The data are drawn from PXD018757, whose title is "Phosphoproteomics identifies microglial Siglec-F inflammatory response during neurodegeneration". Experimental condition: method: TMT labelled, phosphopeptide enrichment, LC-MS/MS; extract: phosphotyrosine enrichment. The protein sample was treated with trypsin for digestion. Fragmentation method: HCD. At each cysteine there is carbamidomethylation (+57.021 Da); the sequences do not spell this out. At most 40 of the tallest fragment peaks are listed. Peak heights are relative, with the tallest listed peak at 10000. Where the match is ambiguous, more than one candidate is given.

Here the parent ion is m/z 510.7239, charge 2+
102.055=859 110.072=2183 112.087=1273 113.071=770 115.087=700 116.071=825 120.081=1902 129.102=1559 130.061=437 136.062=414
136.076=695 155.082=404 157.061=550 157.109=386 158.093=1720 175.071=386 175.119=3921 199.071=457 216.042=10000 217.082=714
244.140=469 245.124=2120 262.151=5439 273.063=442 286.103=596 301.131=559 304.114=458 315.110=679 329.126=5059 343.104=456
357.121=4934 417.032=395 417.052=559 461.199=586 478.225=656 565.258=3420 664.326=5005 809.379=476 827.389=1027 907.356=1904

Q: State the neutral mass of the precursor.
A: That works out to 1019.433 Da: (m/z − 1.00728) × 2.

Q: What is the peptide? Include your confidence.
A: LY(ph)VSSESR
Certainty: secure, 99%
Not ruled out: none close

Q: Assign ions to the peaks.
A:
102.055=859[imm(E)] 110.072=2183[unknown] 112.087=1273[imm(R-NH3)] 113.071=770[unknown] 115.087=700[unknown] 116.071=825[unknown] 120.081=1902[unknown] 129.102=1559[unknown] 130.061=437[unknown] 136.062=414[unknown]
136.076=695[imm(Y)] 155.082=404[unknown] 157.061=550[SS-H2O internal] 157.109=386[y1-H2O] 158.093=1720[y1-NH3] 175.071=386[SS internal] 175.119=3921[y1] 199.071=457[SE-H2O internal] 216.042=10000[imm(Y(ph))] 217.082=714[SE internal]
244.140=469[y2-H2O] 245.124=2120[y2-NH3] 262.151=5439[y2] 273.063=442[unknown] 286.103=596[SSE-H2O internal] 301.131=559[unknown] 304.114=458[SSE internal] 315.110=679[Y(ph)V-CO internal] 329.126=5059[a2] 343.104=456[Y(ph)V internal]
357.121=4934[b2] 417.032=395[unknown] 417.052=559[unknown] 461.199=586[y4-NH3] 478.225=656[y4] 565.258=3420[y5] 664.326=5005[y6] 809.379=476[unknown] 827.389=1027[unknown] 907.356=1904[y7]

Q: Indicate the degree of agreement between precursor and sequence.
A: Theoretical m/z 510.7235; mass error +0.7 ppm.

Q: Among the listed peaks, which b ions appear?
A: b2.